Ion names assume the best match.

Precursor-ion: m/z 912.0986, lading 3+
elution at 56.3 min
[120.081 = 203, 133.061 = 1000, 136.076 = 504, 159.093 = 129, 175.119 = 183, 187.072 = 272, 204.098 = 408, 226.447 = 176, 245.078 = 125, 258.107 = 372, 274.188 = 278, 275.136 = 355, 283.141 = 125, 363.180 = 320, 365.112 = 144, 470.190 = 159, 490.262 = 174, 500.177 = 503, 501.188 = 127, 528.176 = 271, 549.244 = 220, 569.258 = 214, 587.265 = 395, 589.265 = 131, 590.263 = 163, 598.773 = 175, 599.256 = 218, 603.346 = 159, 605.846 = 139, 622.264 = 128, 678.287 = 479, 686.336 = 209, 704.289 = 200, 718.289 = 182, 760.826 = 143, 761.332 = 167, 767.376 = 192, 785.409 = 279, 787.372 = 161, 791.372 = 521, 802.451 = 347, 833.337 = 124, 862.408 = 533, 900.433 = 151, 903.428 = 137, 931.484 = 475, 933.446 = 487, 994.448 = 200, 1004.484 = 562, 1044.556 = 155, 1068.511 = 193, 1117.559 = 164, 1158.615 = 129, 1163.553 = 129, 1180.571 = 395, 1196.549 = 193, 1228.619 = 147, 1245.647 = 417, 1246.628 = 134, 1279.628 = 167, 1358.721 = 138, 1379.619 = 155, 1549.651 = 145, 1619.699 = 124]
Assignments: y1 +R at 175.119, y3 +GM at 363.180, y5 +AD at 549.244, y6 +E at 678.287, y7 +L at 791.372, y8 +A at 862.408, y9 +A at 933.446, y10 +A at 1004.484, y11 +L at 1117.559, b6 at 587.265, b7 +V at 686.336, b8 +V at 785.409, b9 +D at 900.433, b11 +PA at 1068.511, b5-H2O at 470.190, b6-H2O at 569.258, internal-GEA at 258.107, internal-PAYAAD at 589.265, Y immonium at 136.076
Top hit: ETGEAVVVDPAYAADELAAALEADGMR
Chance of being right: 0.99
Could also be: none in contention
PTMs: none
Cleavages seen: 14 of 26

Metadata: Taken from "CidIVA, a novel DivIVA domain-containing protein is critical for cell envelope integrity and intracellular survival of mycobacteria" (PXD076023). FLAG immunoprecipitation from cell lysates; reduction with TCEP, alkylation with iodoacetamide, trypsin digestion 16 h at 37 °C, C18 cleanup; LC-MS/MS on Orbitrap, Proteome Discoverer results. Sample conditions: organism: Mycobacterium smegmatis; material: cell lysate immunoprecipitate; treatment: anti-FLAG pull-down; time: 12 h growth. The proteins underwent trypsin digestion. Instrument = orbitrap; fragmentation = HCD.